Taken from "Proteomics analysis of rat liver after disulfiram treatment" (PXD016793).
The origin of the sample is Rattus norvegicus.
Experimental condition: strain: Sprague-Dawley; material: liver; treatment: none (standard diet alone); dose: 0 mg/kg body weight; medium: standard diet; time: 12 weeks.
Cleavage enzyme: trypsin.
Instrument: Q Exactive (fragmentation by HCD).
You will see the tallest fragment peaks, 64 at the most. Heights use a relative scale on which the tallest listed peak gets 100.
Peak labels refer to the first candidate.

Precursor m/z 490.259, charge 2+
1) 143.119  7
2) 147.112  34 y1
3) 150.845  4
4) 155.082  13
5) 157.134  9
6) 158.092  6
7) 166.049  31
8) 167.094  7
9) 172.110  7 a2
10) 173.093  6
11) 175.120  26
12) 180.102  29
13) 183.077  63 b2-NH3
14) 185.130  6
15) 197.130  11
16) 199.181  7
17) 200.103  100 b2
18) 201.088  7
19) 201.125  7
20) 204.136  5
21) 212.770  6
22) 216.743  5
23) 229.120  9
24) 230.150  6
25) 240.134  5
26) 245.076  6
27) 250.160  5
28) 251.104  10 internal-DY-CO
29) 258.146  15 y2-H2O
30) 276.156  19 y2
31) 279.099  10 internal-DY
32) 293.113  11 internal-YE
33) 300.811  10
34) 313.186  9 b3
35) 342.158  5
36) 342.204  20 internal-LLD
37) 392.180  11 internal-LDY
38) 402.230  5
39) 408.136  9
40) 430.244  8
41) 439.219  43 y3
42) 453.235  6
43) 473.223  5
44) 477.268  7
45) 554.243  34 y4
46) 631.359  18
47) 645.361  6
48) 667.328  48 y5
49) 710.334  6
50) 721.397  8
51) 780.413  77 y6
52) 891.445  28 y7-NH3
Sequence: AQLLDYEK
Confidence in the match: secure
Mods: none; Theoretical neutral mass: 978.5022 Da; Explained intensity: 63%; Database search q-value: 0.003; Source protein: Glutamyl aminopeptidase (Enpep, P50123); Location: 659-666; Species: Rattus norvegicus; Residues the ladder does not order: A1-Q2